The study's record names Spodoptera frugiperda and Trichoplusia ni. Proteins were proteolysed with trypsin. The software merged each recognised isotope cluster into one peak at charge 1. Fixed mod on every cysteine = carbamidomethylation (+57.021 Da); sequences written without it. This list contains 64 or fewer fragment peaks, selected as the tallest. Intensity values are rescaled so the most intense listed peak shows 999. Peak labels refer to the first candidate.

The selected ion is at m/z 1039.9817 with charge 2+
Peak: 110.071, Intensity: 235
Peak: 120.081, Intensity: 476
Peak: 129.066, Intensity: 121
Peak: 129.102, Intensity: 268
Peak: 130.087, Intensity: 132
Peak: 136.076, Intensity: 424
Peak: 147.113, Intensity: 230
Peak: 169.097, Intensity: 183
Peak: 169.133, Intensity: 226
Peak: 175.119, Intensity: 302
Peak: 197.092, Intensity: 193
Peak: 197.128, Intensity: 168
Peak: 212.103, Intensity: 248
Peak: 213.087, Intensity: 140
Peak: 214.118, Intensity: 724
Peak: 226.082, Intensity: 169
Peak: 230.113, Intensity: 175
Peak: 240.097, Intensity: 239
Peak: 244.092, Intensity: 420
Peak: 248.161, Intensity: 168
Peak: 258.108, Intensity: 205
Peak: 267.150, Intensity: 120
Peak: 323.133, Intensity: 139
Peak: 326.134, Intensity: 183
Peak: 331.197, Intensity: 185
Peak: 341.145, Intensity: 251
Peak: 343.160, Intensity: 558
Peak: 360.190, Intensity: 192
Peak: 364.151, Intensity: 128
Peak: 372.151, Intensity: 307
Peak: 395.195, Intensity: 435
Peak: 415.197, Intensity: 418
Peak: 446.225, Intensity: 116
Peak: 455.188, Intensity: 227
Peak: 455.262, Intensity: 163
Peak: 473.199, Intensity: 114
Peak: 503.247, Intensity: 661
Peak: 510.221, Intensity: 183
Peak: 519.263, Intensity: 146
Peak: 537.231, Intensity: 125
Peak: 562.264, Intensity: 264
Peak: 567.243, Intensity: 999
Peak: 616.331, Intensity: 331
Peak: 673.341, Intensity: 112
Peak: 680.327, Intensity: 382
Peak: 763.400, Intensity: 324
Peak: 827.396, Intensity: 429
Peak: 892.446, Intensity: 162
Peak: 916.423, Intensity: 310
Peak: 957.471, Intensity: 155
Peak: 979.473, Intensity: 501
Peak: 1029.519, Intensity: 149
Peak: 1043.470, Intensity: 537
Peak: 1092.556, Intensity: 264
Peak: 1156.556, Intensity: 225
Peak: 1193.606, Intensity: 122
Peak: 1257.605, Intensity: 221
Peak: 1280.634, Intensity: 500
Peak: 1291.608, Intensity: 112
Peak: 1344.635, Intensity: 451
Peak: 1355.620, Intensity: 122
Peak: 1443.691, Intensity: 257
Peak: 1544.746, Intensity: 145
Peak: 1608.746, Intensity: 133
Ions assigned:
  567.243 y5
  214.118 b2
  503.247 y5-CH4SO
  343.160 b3
  1043.470 y9
  979.473 y9-CH4SO
  1280.634 y12-CH4SO
  120.081 F immonium
  1344.635 y12
  395.195 y3
  827.396 y7
  136.076 Y immonium
  244.092 int(NE)
  680.327 y6
  616.331 y6-CH4SO
  763.400 y7-CH4SO
  372.151 int(NEQ)
  129.102 y1-H2O
  1092.556 y10-CH4SO
  1443.691 y13-CH4SO
  212.103 int(QT-H2O)
  240.097 int(EQ-H2O)
  147.113 y1
  1156.556 y10
  1257.605 y11
  258.108 int(EQ)
  197.092 b2-NH3
  331.197 y3-CH4SO
  326.134 b3-NH3
  510.221 y4
  230.113 int(QT)
  226.082 int(NE-H2O)
  248.161 y2
  892.446 y8-CH4SO
  1544.746 y14-CH4SO
  1608.746 y14
  130.087 y1-NH3
  364.151 int(SEF)
  1193.606 y11-CH4SO
  446.225 y4-CH4SO
  473.199 int(NEQT)
Ranking:
* VNEQTYSTLSEFIGDM[+15.9949]TK (confidence 99%)
Mods: oxidation on M16 | Molecular formula: C89H139N21O34S | Theoretical neutral mass: 2077.9514 Da | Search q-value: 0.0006 | Precursor neutral mass: 2077.949 Da | Stretches of unproven order: V1-N2, T5-Y6, S10-E11